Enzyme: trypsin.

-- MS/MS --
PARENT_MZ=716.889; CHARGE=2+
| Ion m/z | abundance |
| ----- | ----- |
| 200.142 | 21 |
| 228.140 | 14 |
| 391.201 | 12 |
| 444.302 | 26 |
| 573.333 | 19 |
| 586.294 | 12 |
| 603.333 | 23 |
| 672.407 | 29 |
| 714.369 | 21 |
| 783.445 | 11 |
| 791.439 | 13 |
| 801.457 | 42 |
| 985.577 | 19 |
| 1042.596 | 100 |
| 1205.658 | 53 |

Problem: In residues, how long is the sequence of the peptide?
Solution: The peptide is 12 residues long.

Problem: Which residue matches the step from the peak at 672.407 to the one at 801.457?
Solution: A difference of 129.050 is observed; it matches glutamate (E), residue mass 129.043.

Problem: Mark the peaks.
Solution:
mz,ion
573.333,y5
672.407,y6 +V
801.457,y7 +E
985.577,y8 +K(prop)
1042.596,y9 +G
1205.658,y10 +Y
603.333,y10^2
391.201,b3 +NLY
783.445,y7-H2O
200.142,a2

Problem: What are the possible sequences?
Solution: NLYGK(prop)EVEGVLR
ID confidence: 0.90

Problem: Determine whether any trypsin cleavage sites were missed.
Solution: No site was missed.